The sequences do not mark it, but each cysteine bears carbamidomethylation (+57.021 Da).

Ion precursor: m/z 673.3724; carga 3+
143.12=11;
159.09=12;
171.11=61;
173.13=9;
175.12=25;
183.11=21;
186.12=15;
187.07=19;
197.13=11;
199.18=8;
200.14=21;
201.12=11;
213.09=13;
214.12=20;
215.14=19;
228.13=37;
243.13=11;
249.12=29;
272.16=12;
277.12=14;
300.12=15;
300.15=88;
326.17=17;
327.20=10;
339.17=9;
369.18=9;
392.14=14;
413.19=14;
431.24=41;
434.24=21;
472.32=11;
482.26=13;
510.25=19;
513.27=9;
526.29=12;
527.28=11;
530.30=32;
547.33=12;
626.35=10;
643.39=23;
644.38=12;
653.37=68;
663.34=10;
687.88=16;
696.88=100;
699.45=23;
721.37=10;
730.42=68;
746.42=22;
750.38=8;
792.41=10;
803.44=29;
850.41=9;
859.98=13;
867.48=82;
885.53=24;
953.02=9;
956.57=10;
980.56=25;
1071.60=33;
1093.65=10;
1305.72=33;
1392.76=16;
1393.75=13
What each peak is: y14^2 = 696.88, b3 = 300.15, y9 = 867.48, y8 = 730.42, y13^2 = 653.37, b2 = 171.11, y5 = 431.24, int(LN) = 228.13, y13 = 1305.72, y6 = 530.30, y16^2 = 803.44, y10 = 980.56, y1 = 175.12, y7 = 643.39, y15^2 = 746.42, int(SL-18) = 183.11, int(LN-28) = 200.14, y9^2 = 434.24, int(NV) = 214.12, b5-17 = 510.25, int(EL-28) = 215.14, int(GE) = 187.07, int(PDL) = 326.17, y14 = 1392.76, y14-18^2 = 687.88, int(NV-28) = 186.12, int(SPD) = 300.12, int(PD) = 213.09, y17^2 = 859.98, a3 = 272.16, y11^2 = 547.33, int(EL) = 243.13, a2 = 143.12, b5 = 527.28, int(SL) = 201.12, int(LNV) = 327.20, b6 = 626.35, int(PDLLHS) = 663.34, y11 = 1093.65, int(SL-28) = 173.13, y19^2 = 953.02
Best candidate: IGELNVSPDLLHSLVGAAGR - secure
Calculated mass: 2017.0956 Da; Share of listed intensity explained: 78%; Bond coverage: 15 of 19; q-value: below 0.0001; Protein: SPFH/band 7 domain protein (MXAN_6542, Q1CY59); Location: 312-331; Order not fixed by the main ion series: P8-D9, G16-G19
Apparently also in the isolation window: FEDAWNLLIAR, charge 2, m/z 674.36; its peaks: b2 = 277.12, b3 = 392.14, y4 = 472.32, y6 = 699.45, y7 = 885.53, y8 = 956.57, y9 = 1071.60

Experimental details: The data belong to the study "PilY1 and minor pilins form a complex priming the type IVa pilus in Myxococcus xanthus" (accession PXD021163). The material is from Myxococcus xanthus DK 1622. Sample details: strain: DK1622 derivative. Proteins were cut into peptides with trypsin. What were the spectra measured on? Q Exactive.